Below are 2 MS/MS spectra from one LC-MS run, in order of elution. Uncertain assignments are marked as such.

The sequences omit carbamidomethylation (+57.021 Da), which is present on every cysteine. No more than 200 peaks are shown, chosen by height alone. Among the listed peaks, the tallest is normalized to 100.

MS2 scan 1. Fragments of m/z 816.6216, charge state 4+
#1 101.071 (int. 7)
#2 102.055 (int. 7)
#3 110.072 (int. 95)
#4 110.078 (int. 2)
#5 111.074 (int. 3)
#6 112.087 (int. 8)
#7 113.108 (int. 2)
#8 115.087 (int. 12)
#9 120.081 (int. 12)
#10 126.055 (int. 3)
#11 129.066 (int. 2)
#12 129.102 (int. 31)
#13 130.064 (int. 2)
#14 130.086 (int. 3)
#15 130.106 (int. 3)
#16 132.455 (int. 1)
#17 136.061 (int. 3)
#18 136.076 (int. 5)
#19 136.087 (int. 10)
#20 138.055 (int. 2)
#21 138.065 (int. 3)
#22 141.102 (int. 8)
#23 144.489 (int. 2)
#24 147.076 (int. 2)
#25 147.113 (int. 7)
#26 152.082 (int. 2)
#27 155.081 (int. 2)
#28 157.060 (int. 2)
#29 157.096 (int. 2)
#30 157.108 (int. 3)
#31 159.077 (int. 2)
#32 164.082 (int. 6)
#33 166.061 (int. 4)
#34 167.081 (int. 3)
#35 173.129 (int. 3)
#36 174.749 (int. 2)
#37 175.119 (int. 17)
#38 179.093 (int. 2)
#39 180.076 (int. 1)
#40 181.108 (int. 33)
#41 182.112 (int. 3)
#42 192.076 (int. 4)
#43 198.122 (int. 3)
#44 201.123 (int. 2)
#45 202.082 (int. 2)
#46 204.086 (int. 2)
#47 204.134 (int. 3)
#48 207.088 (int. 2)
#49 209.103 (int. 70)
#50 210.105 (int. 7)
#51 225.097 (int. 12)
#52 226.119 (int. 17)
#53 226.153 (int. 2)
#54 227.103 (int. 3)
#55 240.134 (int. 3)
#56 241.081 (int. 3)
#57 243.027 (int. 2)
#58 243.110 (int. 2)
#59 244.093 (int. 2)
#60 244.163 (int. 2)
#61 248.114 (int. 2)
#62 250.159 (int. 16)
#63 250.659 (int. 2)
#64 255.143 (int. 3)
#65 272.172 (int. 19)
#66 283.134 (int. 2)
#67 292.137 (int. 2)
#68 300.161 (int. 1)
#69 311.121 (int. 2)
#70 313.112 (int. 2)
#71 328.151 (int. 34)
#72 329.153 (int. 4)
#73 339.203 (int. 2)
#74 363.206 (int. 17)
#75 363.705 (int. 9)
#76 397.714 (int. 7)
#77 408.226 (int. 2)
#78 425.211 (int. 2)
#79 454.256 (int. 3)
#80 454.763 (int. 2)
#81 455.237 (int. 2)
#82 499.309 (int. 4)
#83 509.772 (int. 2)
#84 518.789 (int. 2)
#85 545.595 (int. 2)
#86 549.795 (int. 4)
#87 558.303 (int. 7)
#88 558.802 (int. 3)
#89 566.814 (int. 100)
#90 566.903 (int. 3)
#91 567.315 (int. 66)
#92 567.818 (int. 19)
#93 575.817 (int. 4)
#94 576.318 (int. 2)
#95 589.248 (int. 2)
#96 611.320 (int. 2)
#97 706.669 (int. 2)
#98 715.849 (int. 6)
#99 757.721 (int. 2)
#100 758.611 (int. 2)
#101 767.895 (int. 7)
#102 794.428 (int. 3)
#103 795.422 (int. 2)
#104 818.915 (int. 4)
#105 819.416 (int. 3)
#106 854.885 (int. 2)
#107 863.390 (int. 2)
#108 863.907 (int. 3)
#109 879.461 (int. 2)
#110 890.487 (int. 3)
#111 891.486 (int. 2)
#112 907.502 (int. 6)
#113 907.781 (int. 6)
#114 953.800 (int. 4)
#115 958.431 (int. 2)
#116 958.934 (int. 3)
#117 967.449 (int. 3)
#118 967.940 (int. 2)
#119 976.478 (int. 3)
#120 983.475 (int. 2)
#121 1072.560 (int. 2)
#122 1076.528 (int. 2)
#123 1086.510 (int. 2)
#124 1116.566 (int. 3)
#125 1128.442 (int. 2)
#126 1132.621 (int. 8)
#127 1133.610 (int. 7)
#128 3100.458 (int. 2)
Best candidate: HAHS(ph)SSLQQAASRSPSFGDPQLS(ph)PEARPR selected as M+2, probability 25%; else HAHSSS(ph)LQQAASRSPSFGDPQLS(ph)PEARPR selected as M+2, probability 20%; else HAHSSSLQQAASRS(ph)PSFGDPQLS(ph)PEARPR selected as M+2, probability 20%; else HAHSS(ph)SLQQAASRSPSFGDPQLS(ph)PEARPR selected as M+2, probability 20%; else another sequence or form, probability 15%
Annotated peaks, taking the likeliest candidate:
  101.071 immonium Q
  102.055 immonium E
  110.072 immonium H
  111.074 immonium H iso1
  112.087 immonium R-NH3
  120.081 immonium F
  157.108 y1-H2O+
  159.077 AS internal
  173.129 SL-CO internal
  175.119 y1+
  181.108 a2+
  182.112 a2+ iso1
  198.122 PQ-CO internal
  201.123 SL internal
  209.103 b2+
  210.105 b2+ iso1
  226.119 PQ internal
  227.103 PE internal
  250.159 y4++
  250.659 y4++ iso1
  255.143 y2-NH3+
  272.172 y2+
  328.151 b3-H2O+
  329.153 b3-H2O+ iso1
  339.203 PQL internal
  363.206 y6++
  363.705 y6++ iso1
  397.714 y7-H3PO4++
  454.256 y8-H3PO4++
  499.309 y4+
  566.814 y10-H3PO4++
  567.315 y10-H3PO4++ iso1
  567.818 y10-H3PO4++ iso2
  589.248 b6-H3PO4+
  611.320 y5-NH3+
  715.849 b14-H3PO4++
  794.428 y7-H3PO4+
  907.502 y8-H3PO4+
  967.449 b19-H3PO4++
  1132.621 y10-H3PO4+

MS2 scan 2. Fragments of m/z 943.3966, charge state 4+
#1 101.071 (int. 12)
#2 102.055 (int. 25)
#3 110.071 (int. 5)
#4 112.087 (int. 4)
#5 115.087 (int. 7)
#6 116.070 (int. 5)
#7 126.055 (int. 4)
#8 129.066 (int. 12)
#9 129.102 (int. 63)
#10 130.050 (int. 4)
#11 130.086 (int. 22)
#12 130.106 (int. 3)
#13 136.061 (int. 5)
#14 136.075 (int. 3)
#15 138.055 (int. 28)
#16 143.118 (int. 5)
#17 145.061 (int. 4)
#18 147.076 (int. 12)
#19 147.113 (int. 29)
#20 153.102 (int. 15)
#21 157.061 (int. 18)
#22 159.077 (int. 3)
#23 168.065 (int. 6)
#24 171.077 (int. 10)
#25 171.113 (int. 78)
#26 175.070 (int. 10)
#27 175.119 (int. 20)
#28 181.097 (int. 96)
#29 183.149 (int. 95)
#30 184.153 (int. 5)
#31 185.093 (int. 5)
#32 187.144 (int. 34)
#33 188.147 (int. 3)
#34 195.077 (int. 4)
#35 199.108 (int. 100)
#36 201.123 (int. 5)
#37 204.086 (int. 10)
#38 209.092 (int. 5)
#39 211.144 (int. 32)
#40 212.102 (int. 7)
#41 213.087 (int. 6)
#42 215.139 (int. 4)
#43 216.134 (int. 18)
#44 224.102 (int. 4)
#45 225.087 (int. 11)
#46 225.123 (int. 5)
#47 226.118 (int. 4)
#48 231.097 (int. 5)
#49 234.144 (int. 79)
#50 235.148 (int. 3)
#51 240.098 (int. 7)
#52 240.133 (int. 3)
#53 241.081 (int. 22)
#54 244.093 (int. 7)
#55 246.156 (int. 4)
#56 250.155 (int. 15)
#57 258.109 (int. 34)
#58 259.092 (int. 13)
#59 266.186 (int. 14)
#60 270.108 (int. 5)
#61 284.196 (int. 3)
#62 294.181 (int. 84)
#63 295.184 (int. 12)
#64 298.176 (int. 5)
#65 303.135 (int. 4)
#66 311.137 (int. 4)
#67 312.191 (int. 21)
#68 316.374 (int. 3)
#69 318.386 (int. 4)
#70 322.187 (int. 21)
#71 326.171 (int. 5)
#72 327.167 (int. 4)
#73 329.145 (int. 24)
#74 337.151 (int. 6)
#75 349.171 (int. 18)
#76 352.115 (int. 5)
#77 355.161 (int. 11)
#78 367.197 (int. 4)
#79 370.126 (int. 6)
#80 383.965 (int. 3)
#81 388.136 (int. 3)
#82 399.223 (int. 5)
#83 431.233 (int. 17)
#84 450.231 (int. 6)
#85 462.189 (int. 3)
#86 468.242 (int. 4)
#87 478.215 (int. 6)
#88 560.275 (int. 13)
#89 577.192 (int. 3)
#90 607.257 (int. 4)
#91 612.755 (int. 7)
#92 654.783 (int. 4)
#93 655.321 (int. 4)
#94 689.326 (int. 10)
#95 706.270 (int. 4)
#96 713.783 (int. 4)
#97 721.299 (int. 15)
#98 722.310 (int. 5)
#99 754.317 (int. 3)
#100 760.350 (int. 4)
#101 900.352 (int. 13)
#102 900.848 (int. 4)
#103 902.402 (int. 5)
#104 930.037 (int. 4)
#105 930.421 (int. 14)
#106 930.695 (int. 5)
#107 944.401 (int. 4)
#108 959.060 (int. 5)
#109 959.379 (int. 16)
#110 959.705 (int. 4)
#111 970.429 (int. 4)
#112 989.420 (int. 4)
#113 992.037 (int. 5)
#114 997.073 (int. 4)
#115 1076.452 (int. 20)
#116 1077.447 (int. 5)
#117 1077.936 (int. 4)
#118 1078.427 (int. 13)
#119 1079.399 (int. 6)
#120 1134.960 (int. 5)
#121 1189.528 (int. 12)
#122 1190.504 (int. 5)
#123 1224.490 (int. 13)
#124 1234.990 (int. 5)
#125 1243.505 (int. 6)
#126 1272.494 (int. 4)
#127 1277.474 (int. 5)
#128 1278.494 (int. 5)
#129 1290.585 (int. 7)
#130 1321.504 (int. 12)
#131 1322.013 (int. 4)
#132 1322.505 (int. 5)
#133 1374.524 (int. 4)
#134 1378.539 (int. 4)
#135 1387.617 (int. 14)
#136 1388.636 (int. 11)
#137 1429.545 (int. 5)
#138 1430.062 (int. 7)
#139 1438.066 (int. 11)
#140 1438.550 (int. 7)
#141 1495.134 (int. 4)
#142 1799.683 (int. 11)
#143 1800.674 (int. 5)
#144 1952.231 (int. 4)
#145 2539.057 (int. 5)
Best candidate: SSTPLPTIS(ph)SSAENTRQN(deam)GSNDSDRYSDNEEDSK selected as M+1, probability 20%; else SSTPLPTISSSAENTRQNGSNDSDRYS(ph)DNEEDSK selected as M+2, probability 20%; else SSTPLPTISSSAENTRQNGS(ph)NDSDRYSDNEEDSK selected as M+2, probability 5%; else another sequence or form, probability 55%
Annotated peaks, taking the likeliest candidate:
  101.071 immonium Q
  102.055 immonium E
  112.087 immonium R-NH3
  129.102 y1-H2O+
  130.086 y1-NH3+
  130.106 y1-H2O+ iso1
  136.075 immonium Y
  147.076 a2+
  147.113 y1+
  157.061 b2-H2O+
  175.070 b2+
  216.134 y2-H2O+
  231.097 y4-NH3++
  234.144 y2+
  235.148 y2+ iso1
  258.109 b3-H2O+
  294.181 TPL-H2O internal
  295.184 TPL-H2O internal iso1
  312.191 TPL internal
  349.171 y3+
  355.161 b4-H2O+
  399.223 STPL internal
  468.242 b5-H2O+
  478.215 y4+
  607.257 y5+
  612.755 y10-H2O++
  689.326 PLPTIS(ph) internal
  713.783 y12-H2O++
  721.299 y6+
  900.352 y16-H2O++
  900.848 y16-H2O++ iso1
  1272.494 y22-NH3++
  1438.066 y26-H3PO4++
  1799.683 y16-H2O+
  1800.674 y16-H2O+ iso1

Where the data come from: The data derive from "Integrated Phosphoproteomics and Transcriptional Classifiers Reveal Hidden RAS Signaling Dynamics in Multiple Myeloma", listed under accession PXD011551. Taxon: Homo sapiens. Sample details: health: multiple myeloma; strain: MM.1S; extract: phosphopeptide enrichment (Fe3+-IMAC). Proteolysis was carried out with trypsin. Mass spectrometer Q Exactive Plus, fragmentation HCD.